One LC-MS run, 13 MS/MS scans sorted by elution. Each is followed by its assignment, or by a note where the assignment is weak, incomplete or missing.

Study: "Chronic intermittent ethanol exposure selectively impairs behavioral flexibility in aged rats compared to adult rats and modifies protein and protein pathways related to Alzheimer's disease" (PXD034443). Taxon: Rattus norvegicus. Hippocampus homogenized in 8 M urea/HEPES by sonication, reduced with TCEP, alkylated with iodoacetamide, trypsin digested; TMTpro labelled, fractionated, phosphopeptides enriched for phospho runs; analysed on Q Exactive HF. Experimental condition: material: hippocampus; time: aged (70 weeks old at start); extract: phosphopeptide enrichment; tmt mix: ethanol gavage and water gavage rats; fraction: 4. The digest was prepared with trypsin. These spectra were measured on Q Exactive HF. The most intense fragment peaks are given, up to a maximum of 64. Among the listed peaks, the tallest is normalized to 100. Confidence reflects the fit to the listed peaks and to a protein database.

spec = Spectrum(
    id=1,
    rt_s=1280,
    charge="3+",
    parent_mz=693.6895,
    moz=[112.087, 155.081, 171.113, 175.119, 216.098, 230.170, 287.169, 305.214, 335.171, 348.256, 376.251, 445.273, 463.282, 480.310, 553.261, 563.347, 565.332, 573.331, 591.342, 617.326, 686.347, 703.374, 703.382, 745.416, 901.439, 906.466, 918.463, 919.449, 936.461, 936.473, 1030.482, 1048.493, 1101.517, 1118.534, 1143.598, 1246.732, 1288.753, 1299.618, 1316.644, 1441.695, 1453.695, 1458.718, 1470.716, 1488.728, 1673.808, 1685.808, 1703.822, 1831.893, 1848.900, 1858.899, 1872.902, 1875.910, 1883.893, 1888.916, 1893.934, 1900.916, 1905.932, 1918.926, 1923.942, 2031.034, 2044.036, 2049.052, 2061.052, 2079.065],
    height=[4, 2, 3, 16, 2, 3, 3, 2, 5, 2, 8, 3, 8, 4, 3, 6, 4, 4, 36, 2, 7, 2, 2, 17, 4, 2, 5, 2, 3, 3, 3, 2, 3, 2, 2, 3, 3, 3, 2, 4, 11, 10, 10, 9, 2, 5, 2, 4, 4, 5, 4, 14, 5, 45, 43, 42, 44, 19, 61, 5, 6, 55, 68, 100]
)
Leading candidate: (+304.21)-ASQPGPTAESQSS(-18.01)PHRR
Est. probability: 35%
Assignments: y1 (175.119); y4 (565.332); y8 (936.473); y14 (1488.728); y16 (1703.822); b1 (376.251); b2 (463.282); b3 (591.342); b5 (745.416); b9 (1143.598); y5-17 (617.326); y6-18 (703.374); y8-18 (918.463); y8-17 (919.449); y9-17 (1048.493); y10-18 (1118.534); y12-18 (1316.644); y14-18 (1470.716); y16-18 (1685.808); b2-18 (445.273); b3-18 (573.331); a1 (348.256); a3 (563.347); parent (2079.065); R-17 immonium (112.087); tag ion (305.214)

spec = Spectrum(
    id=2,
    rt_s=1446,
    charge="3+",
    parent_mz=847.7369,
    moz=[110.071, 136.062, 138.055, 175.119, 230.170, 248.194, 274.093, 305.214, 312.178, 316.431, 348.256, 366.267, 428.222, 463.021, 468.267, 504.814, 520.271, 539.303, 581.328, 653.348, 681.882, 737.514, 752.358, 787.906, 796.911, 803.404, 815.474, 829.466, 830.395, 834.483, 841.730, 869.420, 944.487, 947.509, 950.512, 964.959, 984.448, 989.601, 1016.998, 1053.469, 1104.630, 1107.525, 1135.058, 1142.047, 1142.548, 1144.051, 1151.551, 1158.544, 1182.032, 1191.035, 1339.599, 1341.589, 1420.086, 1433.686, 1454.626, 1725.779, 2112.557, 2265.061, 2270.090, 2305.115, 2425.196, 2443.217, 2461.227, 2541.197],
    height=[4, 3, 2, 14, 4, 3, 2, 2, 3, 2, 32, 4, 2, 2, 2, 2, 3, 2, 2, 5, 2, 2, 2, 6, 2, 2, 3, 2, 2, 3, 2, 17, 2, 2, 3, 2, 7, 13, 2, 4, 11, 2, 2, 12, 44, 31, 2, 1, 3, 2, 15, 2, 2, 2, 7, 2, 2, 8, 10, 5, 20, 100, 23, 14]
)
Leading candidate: (+304.21)-K(+304.21)HDDGTQS(+79.97)DSENAGVHR
Est. probability: 95%
Not ruled out: (+304.21)-K(+304.21)HDDGT(+79.97)QSDSENAGVHR 5%
Molecular formula: C88[13C]14H164N29[15N]4O40P | Residues the ladder does not order: H2-D3, T6-S8, S10-E11, G14-V15
Assignments, taking the likeliest candidate: y1 (175.119); y2 (312.178); y4 (468.267); y5 (539.303); y6 (653.348); y8 (869.420); y9 (984.448); b1 (737.514); b3 (989.601); b4 (1104.630); b5(2+) (581.328); y10-98 (1053.469); y13-98 (1339.599); y14-98 (1454.626); b9-98(2+) (787.906); b14-98(2+) (1016.998); b16-98(2+) (1135.058); parent-18(3+) (841.730); parent (2541.197); H immonium (110.071); tag ion (305.214)

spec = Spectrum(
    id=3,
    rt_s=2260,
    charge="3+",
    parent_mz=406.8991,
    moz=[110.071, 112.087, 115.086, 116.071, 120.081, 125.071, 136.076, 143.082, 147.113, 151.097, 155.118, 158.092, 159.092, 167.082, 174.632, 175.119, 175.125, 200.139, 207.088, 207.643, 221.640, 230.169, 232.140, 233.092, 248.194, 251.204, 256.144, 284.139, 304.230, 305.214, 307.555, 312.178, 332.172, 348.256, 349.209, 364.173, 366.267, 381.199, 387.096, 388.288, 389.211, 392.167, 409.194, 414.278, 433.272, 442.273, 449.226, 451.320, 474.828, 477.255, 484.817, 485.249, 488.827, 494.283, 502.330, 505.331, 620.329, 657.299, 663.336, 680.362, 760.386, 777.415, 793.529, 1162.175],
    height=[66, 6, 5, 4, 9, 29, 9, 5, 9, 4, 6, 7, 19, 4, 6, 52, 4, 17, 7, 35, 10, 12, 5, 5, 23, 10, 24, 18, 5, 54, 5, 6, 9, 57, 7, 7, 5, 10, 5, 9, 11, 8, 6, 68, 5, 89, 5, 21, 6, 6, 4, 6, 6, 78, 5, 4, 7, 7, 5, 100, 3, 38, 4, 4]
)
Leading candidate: (+304.21)-HPWIS(-18.01)HR
Est. probability: 90%
Molecular formula: C51[13C]7H84N16[15N]2O11 | Protein's organism: Rattus norvegicus | Residues the ladder does not order: none
Assignments: y1 (175.119); y2 (312.178); y3 (381.199); y4 (494.283); y5 (680.362); y6 (777.415); y6(2+) (389.211); b1 (442.273); b1(2+) (221.640); y1-17 (158.092); y3-17 (364.173); y4-17 (477.255); y5-17 (663.336); y5-17(2+) (332.172); y6-17 (760.386); a1 (414.278); internal S(-18.01)H (207.088); internal PW-28 (256.144); internal PW (284.139); H immonium (110.071); R-17 immonium (112.087); W immonium (159.092); tag ion (305.214)

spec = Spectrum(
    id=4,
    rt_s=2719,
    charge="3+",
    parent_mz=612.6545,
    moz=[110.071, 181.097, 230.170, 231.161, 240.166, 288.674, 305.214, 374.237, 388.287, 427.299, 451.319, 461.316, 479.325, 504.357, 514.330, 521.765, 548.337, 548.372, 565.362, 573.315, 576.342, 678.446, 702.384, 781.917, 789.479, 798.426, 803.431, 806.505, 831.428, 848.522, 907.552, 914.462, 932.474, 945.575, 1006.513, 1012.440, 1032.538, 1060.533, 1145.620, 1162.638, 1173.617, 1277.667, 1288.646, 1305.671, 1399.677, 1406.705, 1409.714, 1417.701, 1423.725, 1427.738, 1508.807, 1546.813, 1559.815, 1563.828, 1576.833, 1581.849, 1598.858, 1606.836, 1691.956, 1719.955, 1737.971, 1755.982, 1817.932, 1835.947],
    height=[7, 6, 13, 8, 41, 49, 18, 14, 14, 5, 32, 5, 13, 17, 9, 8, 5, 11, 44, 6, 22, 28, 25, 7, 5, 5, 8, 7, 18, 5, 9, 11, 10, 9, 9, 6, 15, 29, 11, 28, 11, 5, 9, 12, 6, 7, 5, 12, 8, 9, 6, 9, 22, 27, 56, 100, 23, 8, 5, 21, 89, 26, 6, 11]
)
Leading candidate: (+304.21)-RN(+0.98)GS(+79.97)ETQLNK(+304.21)
Est. probability: 90%
Molecular formula: C61[13C]14H129N18[15N]4O28P | Protein's organism: Rattus norvegicus | Residues the ladder does not order: G3-E5
Assignments: y1 (451.319); y2 (565.362); y3 (678.446); y4 (806.505); y5 (907.552); b1 (461.316); b1(2+) (231.161); b2 (576.342); b2(2+) (288.674); y4-17 (789.479); y8-98 (1162.638); y9-98 (1277.667); b4-98 (702.384); b5-98 (831.428); b6-98 (932.474); b6-18 (1012.440); b7-98 (1060.533); b8-98 (1173.617); parent (1835.947); tag ion (305.214)

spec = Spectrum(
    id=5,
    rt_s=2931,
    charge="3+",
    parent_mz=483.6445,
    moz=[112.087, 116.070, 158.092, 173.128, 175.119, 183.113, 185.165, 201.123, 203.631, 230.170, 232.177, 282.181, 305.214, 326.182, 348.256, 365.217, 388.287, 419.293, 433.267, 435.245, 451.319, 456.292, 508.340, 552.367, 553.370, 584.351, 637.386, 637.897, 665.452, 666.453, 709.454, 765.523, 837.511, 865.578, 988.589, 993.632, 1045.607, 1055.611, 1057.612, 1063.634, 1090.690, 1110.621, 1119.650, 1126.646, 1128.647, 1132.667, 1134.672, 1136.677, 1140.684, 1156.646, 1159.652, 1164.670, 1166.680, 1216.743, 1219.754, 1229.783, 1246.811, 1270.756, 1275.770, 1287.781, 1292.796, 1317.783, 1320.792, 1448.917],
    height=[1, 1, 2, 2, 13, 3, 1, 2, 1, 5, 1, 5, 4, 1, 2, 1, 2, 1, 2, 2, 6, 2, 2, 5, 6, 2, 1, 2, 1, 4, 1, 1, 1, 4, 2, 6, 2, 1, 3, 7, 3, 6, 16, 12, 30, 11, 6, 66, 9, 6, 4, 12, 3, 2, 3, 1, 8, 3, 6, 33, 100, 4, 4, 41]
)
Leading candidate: (+304.21)-QK(+304.21)QIS(-18.01)VR
Est. probability: 40%
Assignments: y1 (175.119); y4 (456.292); y5 (584.351); b2 (865.578); b3 (993.632); y1-17 (158.092); y3-17 (326.182); parent (1448.917); R-17 immonium (112.087); tag ion (305.214)

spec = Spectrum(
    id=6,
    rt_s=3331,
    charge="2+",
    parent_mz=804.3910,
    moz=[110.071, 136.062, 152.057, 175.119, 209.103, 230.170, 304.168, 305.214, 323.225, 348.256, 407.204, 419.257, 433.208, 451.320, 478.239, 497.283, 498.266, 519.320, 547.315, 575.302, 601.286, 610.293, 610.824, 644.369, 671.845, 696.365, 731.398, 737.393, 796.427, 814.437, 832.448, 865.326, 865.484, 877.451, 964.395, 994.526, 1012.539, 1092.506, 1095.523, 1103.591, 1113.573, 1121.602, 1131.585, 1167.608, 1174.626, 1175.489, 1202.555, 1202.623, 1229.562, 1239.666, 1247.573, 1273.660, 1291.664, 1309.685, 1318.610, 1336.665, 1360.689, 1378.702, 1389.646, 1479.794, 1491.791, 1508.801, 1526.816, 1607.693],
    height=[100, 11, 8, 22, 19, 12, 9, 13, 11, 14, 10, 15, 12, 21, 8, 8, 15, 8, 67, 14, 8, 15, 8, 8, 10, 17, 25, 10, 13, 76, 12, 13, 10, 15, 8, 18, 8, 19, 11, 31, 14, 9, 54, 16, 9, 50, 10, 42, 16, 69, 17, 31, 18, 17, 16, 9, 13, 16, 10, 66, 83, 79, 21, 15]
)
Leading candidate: (+304.21)-NQPST(+79.97)PTHAASI
Est. probability: 95%
Molecular formula: C59[13C]7H108N17[15N]2O25P | Protein's organism: Rattus norvegicus | Residues the ladder does not order: P6-T7, S11-I12
Assignments: y5 (498.266); y7 (696.365); b1 (419.257); b2 (547.315); b3 (644.369); b4 (731.398); b8 (1247.573); b9 (1318.610); b10 (1389.646); b5-98 (814.437); b7-98 (1012.539); b7-18 (1092.506); b8-18 (1229.562); b8-98(2+) (575.302); b9-98(2+) (610.824); b10-98 (1291.664); b11-98 (1378.702); a2 (519.320); internal PTHA (407.204); internal PTHAA (478.239); H immonium (110.071); tag ion (305.214)

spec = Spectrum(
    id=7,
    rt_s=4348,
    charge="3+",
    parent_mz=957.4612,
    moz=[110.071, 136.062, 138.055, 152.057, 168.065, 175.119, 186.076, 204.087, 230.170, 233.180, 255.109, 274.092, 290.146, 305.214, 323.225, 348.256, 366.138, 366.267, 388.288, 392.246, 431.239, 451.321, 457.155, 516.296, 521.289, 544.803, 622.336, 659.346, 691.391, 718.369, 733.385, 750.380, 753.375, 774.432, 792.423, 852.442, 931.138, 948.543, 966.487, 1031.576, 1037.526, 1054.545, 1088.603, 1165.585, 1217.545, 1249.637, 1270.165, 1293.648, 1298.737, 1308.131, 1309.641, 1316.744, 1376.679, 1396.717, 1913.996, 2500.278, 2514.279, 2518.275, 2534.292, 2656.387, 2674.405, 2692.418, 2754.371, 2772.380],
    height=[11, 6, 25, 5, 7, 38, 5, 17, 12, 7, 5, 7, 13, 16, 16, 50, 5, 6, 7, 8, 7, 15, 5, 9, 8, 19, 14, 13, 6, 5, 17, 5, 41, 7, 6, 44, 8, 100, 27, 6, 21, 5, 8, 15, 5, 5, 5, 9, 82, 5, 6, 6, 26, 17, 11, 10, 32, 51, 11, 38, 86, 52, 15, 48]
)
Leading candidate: (+304.21)-SETMVNAQQT(+79.97)PLGT(+79.97)PK(+304.21)EN(+0.98)R
Est. probability: 90%
Molecular formula: C102[13C]14H196N28[15N]4O45P2S | Protein's organism: Rattus norvegicus | Residues the ladder does not order: P11-T14, P15-E17
Assignments: y1 (175.119); y2 (290.146); y5 (948.543); y9 (1396.717); b1 (392.246); b2 (521.289); b3 (622.336); b4 (753.375); b5 (852.442); b6 (966.487); b7 (1037.526); b8 (1165.585); b9 (1293.648); y6-98 (1031.576); y6-98(2+) (516.296); y7-98 (1088.603); y7-98(2+) (544.803); y9-98 (1298.737); b10-98 (1376.679); internal PK(+304.21)EN(+0.98) (774.432); tag ion (305.214)

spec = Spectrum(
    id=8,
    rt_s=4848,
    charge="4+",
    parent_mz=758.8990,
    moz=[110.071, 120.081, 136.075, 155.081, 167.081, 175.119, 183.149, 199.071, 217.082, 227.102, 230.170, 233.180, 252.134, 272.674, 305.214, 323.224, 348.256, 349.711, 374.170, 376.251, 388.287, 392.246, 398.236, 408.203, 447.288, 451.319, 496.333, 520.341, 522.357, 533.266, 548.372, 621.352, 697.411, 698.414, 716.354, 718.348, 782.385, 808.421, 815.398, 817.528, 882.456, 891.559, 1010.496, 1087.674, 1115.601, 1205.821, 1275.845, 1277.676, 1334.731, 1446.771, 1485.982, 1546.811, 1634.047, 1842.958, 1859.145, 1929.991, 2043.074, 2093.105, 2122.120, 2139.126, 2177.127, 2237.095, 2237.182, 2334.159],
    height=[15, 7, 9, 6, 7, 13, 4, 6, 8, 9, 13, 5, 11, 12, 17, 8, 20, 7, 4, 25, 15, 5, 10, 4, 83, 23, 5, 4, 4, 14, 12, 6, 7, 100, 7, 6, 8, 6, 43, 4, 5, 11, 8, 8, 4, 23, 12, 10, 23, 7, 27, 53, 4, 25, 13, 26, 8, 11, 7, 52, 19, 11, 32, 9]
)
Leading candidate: (+304.21)-AAPPGPPLSGGLS(+79.97)PDSK(+304.21)PGGAPSSSR
Est. probability: 98%
Molecular formula: C116[13C]14H213N32[15N]4O44P | Protein's organism: Rattus norvegicus | Residues the ladder does not order: P3-G5, P6-S13, P14-D15, S16-K17, G19-A21, P22-S25
Assignments: y1 (175.119); y5 (533.266); y8 (718.348); y9 (815.398); y9(2+) (408.203); y11 (1334.731); y13 (1546.811); b1 (376.251); b2 (447.288); b5 (698.414); y14-98(2+) (808.421); y17-98 (1842.958); y18-98 (1929.991); y19-98 (2043.074); y21-98 (2237.182); a1 (348.256); internal PG (155.081); internal PPG (252.134); internal SK(+304.21) (520.341); tag ion (305.214)

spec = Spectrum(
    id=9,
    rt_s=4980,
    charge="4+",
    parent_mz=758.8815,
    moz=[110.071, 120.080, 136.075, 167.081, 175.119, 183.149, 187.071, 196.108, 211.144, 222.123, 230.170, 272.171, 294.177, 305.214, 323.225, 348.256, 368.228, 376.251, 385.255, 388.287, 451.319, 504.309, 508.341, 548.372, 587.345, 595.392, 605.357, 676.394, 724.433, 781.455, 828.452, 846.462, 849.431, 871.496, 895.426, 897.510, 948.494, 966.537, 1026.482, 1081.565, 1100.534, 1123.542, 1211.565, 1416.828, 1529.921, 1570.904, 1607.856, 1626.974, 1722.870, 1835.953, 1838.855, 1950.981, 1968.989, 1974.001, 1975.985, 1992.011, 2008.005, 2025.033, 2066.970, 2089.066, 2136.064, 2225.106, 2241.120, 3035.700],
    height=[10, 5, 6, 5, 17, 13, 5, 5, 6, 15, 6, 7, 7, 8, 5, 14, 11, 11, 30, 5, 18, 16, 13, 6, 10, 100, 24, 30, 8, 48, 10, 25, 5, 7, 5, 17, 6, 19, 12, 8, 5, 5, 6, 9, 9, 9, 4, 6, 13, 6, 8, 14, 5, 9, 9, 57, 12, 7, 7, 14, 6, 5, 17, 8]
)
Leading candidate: (+304.21)-AQTATS(+79.97)PPTADRDAALN(+0.98)GQGEPIPLR
Est. probability: 90%
Molecular formula: C119[13C]7H208N35[15N]2O47P | Protein's organism: Rattus norvegicus | Residues the ladder does not order: T5-S6, P8-A10, R12-A15, G18-Q19, P22-I23, P24-L25
Assignments: y1 (175.119); y3 (385.255); y5 (595.392); y6 (724.433); y7 (781.455); y9 (966.537); y10 (1081.565); y15 (1607.856); y16 (1722.870); y19 (1992.011); y20 (2089.066); b1 (376.251); b2 (504.309); b3 (605.357); b4 (676.394); b15 (1838.855); b17 (2066.970); y3-17 (368.228); y19-18 (1974.001); b3-18 (587.345); b6-98 (846.462); b17-98 (1968.989); a1 (348.256); internal PI-28 (183.149); internal AD (187.071); internal PI (211.144); tag ion (305.214)

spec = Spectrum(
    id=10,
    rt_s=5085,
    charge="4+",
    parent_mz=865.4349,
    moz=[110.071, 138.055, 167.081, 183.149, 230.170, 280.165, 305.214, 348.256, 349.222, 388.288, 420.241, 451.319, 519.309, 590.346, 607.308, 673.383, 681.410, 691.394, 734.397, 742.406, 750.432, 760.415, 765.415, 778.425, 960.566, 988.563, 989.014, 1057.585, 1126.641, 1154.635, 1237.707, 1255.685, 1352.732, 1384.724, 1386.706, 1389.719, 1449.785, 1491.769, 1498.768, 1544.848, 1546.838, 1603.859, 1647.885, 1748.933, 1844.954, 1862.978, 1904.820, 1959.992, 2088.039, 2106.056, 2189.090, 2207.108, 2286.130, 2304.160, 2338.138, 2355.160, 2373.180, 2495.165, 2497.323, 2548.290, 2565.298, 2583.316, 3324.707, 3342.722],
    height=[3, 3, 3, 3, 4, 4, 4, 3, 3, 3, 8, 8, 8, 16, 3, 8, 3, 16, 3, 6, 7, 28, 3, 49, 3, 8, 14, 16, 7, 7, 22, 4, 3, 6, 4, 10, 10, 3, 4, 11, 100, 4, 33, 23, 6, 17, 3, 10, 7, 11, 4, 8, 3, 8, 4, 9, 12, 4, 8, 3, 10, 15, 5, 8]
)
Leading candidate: (+304.21)-DVATSPISPT(+79.97)ENNTTPPDALTRN(+0.98)TEK(+304.21)
Est. probability: 90%
Molecular formula: C131[13C]14H239N34[15N]4O56P | Protein's organism: Rattus norvegicus | Residues the ladder does not order: P6-I7, S8-T10, A19-N23, T24-E25
Assignments: y1 (451.319); y3 (681.410); y8 (1237.707); y9 (1352.732); y10 (1449.785); y11 (1546.838); y12 (1647.885); y13 (1748.933); y14 (1862.978); y15(2+) (989.014); y16 (2106.056); b1 (420.241); b2 (519.309); b3 (590.346); b4 (691.394); b5 (778.425); b7 (988.563); y11-17(2+) (765.415); y14-18 (1844.954); y15-17 (1959.992); y16-18 (2088.039); y17-98 (2189.090); y19-98 (2373.180); y21-98 (2583.316); b4-18 (673.383); b5-18 (760.415); b8-18 (1057.585); b9-18 (1154.635); b10-98 (1255.685); b11-98 (1384.724); b12-98 (1498.768); b22-98 (2565.298); a5 (750.432); a7 (960.566); tag ion (305.214)

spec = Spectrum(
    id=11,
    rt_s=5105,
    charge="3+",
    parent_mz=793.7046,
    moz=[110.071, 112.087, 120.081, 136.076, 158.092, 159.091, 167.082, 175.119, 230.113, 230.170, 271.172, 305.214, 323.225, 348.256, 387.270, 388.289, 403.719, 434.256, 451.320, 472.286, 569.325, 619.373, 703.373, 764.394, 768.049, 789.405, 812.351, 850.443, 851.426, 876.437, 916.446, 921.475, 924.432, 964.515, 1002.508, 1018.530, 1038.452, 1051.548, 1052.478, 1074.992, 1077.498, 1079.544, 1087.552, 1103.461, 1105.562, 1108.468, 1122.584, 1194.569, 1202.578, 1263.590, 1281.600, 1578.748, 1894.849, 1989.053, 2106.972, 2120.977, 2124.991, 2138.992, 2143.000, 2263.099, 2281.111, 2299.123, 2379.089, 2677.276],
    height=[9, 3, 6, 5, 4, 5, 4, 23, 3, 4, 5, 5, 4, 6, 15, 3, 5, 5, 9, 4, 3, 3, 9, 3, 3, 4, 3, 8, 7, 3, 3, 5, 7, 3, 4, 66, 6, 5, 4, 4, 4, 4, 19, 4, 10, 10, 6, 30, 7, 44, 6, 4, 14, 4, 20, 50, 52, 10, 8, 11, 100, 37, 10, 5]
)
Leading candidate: (+304.21)-ET(+79.97)RN(+0.98)SWDSPAFSNDVIR
Est. probability: 90%
Molecular formula: C93[13C]7H153N26[15N]2O37P | Protein's organism: Rattus norvegicus | Residues the ladder does not order: T2-D7, S12-D14, V15-I16
Assignments: y1 (175.119); y3 (387.270); y6 (703.373); y7 (850.443); y8 (921.475); y9 (1018.530); y10 (1105.562); b1 (434.256); y1-17 (158.092); y10-18 (1087.552); y11-18 (1202.578); y16-98(2+) (924.432); b8-98 (1263.590); b11-98 (1578.748); b14-98 (1894.849); parent (2379.089); R-17 immonium (112.087); F immonium (120.081); W immonium (159.091); tag ion (305.214)

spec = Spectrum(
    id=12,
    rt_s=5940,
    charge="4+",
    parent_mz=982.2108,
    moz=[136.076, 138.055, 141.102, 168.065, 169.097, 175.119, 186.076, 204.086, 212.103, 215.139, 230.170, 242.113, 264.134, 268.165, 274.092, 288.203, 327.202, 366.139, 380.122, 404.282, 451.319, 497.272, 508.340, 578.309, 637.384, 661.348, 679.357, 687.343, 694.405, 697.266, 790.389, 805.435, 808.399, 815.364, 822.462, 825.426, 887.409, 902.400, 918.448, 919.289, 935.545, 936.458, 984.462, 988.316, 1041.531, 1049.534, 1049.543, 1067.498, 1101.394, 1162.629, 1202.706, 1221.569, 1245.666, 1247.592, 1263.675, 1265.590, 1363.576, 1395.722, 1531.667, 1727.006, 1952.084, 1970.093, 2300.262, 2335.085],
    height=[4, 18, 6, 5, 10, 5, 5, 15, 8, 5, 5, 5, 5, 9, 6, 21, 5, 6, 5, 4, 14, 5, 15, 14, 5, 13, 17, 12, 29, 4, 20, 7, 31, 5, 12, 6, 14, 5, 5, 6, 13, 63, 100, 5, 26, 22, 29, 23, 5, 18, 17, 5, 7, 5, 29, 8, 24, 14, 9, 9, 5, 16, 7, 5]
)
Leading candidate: (+304.21)-GSETEQLLTPNPGYGTQAGTSPAPTT(+79.97)PPEEEDLR isolated at M+1
Est. probability: 90%
Molecular formula: C158[13C]7H260N41[15N]2O65P | Protein's organism: Rattus norvegicus | Residues the ladder does not order: G1-E3, P10-S21, P22-A23, P24-T26, P28-D32
Assignments: y1 (175.119); y2 (288.203); y7 (887.409); y8 (984.462); y11 (1363.576); y13 (1531.667); b3 (578.309); b4 (679.357); b5 (808.399); b6 (936.458); b7 (1049.543); b8 (1162.629); b9 (1263.675); y9-98 (1067.498); y11-98 (1265.590); b4-18 (661.348); b5-18 (790.389); b6-18 (918.448); b9-18 (1245.666); internal PA-28 (141.102); internal PA (169.097); internal PN (212.103); internal LT (215.139); internal PTT(+79.97) (380.122); internal PPEEED (697.266); Y immonium (136.076)

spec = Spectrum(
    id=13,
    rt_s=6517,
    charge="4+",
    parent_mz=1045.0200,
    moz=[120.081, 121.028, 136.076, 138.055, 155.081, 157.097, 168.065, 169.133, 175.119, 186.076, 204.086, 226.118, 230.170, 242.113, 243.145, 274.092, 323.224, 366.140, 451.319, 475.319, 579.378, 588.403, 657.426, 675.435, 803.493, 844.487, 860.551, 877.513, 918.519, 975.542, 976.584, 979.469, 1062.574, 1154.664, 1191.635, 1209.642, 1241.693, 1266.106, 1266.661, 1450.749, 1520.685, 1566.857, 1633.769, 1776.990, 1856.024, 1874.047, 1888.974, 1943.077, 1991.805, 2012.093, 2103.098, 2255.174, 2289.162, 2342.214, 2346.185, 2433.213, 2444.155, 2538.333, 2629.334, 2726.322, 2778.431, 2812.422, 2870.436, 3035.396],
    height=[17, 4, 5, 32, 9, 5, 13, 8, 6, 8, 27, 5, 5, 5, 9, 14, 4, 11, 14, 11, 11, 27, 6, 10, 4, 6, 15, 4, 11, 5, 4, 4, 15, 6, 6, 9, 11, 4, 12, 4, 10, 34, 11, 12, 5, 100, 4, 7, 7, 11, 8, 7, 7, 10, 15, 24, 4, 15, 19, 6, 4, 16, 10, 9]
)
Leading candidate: (+304.21)-GLLSQN(+0.98)GSFGPS(+79.97)PVSGGEC(+57.02)SPPLPVESPGRPLSATLSR
Est. probability: 90%
Molecular formula: C171[13C]7H288N47[15N]2O62PS | Protein's organism: Rattus norvegicus | Residues the ladder does not order: G1-L2, P11-S20, P22-L23, P24-E26, P28-R30, P31-S37
Assignments: y1 (175.119); y8 (844.487); y11 (1154.664); y12 (1241.693); y15 (1566.857); y17 (1776.990); y18 (1874.047); b2 (475.319); b3 (588.403); b4 (675.435); b5 (803.493); b6 (918.519); b7 (975.542); b8 (1062.574); b9 (1209.642); b10 (1266.661); y18-18 (1856.024); y19-18 (1943.077); y20-18 (2103.098); y22-18 (2289.162); y23-18 (2346.185); y24-18 (2433.213); y26-18 (2629.334); y29-98 (2870.436); b4-18 (657.426); b9-18 (1191.635); internal GP (155.081); internal SPG (242.113); F immonium (120.081)